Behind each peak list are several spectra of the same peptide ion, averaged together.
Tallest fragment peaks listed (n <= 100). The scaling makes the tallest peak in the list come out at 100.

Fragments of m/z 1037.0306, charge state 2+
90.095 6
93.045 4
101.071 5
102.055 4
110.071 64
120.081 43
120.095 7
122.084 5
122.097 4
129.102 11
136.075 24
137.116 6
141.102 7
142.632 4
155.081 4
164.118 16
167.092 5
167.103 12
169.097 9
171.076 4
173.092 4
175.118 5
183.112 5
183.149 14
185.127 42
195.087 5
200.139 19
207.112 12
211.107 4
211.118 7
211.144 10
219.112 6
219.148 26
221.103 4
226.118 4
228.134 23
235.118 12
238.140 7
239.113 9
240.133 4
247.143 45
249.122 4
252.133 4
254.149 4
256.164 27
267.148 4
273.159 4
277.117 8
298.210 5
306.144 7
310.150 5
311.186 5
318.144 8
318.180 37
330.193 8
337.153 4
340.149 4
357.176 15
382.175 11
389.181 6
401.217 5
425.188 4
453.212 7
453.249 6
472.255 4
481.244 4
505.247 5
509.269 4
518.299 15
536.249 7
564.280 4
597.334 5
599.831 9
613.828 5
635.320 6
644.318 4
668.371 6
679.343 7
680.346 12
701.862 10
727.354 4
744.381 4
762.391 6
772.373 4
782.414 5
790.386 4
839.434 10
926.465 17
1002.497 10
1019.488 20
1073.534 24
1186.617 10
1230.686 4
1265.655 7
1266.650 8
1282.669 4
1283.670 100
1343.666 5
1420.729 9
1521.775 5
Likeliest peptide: VFAYATHPIFSGNAANNLR[Label:13C(6)15N(4)], very strong, 99%
Modified residues: a heavy SILAC label on R19
Elemental formula: C88[13C]6H139N23[15N]4O26
Monoisotopic mass: 2072.0467 Da
Intensity explained: 63%
Fragment assignments:
1283.670 → y12
110.071 → Imm-H
247.143 → b2
120.081 → Imm-F
185.127 → y1
318.180 → b3
219.148 → a2
136.075 → Imm-Y
1073.534 → y10
228.134 → internal NL
200.139 → internal NL-CO
926.465 → y9
183.149 → internal PI-CO
235.118 → internal HP
382.175 → internal FAY
1186.617 → y11
701.862 → y13-H2O^2+
211.144 → internal PI
839.434 → y8
239.113 → internal TH
1420.729 → y13
1266.650 → y12-NH3
306.144 → internal AYA
1265.655 → y12-H2O
453.212 → internal FAYA
211.118 → internal TH-CO
219.112 → internal FA
453.249 → a4
668.371 → y6
635.320 → b6-H2O
762.391 → a7
310.150 → internal ATH
597.334 → y5
1521.775 → y14
782.414 → y7
298.210 → y2
173.092 → internal AT
221.103 → internal TH-H2O
772.373 → b7-H2O
790.386 → b7
509.269 → y4-NH3
481.244 → b4
155.081 → internal AT-H2O

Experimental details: The sample was obtained from Escherichia coli. Fragment ions were generated by HCD.